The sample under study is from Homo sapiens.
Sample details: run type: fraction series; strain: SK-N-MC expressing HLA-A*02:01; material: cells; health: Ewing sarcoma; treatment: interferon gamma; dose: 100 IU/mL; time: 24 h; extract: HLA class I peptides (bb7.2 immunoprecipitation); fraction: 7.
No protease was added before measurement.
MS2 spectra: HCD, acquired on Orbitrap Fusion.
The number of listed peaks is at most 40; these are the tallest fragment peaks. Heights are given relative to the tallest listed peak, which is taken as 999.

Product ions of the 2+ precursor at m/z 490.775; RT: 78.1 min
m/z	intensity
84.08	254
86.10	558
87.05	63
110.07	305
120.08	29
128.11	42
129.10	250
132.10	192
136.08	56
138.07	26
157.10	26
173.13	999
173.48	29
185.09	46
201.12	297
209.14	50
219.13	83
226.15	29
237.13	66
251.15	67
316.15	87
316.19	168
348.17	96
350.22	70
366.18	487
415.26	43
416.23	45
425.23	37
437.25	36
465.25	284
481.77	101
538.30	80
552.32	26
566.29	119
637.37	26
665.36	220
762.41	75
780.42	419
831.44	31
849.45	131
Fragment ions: {"86.10": "imm L/I", "110.07": "imm H", "132.10": "y1", "157.10": "int PS-CO", "173.13": "a2", "185.09": "int PS", "201.12": "b2", "209.14": "int HV-CO", "219.13": "y2", "237.13": "int HV", "251.15": "int LH", "316.15": "b3", "316.19": "y3", "350.22": "int LHV", "366.18": "int DLH", "415.26": "y4", "425.23": "b8^2", "465.25": "int DLHV", "481.77": "parent-H2O^2", "538.30": "a5", "552.32": "y5", "566.29": "b5", "637.37": "a6", "665.36": "b6", "762.41": "b7", "780.42": "y7", "831.44": "b8-H2O", "849.45": "b8"}
Peptide call: SLDLHVPSL, probability 0.99
Molecular formula: C44H73N11O14
Calculated monoisotopic mass: 979.5338 Da
Explained intensity: 84%
Cleavages seen: 7 of 8
From protein: Regulator of telomere elongation helicase 1 (RTEL1, Q9NZ71)
Taxon: Homo sapiens
Neutral mass: 979.535 Da